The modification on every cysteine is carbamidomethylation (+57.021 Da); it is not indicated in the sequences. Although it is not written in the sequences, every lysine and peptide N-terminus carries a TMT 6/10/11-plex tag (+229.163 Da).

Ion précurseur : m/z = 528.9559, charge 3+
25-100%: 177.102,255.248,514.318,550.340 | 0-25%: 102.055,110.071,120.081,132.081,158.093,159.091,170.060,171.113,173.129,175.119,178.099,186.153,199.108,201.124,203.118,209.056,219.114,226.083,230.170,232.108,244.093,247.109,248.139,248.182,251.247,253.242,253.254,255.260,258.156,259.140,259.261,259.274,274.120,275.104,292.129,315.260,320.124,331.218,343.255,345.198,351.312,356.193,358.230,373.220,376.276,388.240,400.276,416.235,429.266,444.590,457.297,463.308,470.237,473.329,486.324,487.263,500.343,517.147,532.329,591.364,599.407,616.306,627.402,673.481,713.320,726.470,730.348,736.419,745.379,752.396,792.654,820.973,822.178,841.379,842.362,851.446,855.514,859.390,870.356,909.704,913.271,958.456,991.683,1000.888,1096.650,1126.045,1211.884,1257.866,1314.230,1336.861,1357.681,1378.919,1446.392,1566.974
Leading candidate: LNGLVENENPTR
Estimated probability: 99%
PTMs: only the fixed ones
Calculated mass: 1583.8470 Da
Mass error: -0.7 ppm
Intensity explained: 29%
Backbone bonds with an ion: 10 of 11
Source protein: Vitellogenin (MGAL_10B083961, A0A8B6F3S5)
Protein positions: 80-91
Organism: Mytilus galloprovincialis
Measured neutral mass: 1583.846 Da
Stretches of unproven order: P10-T11
Explained peaks:
mz,ion
102.055,imm. E
158.093,y1-NH3
175.119,y1
230.170,tag ion
258.156,y2-H2O
259.140,y2-NH3
315.260,a1
343.255,b1
356.193,y3-NH3
373.220,y3
457.297,b2
470.237,y4-NH3
486.324,a3
487.263,y4
514.318,b3
599.407,a4
616.306,y5
627.402,b4
713.320,y6-NH3
726.470,b5
730.348,y6
841.379,y7-H2O
842.362,y7-NH3
855.514,b6
859.390,y7
958.456,y8

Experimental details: The sample comes from Mytilus galloprovincialis. Experimental condition: material: oocytes; multiplexed conditions: seawater control, DMSO 1.5 M, ethylene glycol 1.5 M, each cryoprotectant with flash freezing or monitored slow freezing; fraction: 4. Digestion protease: trypsin. Data acquired on LTQ Orbitrap Elite.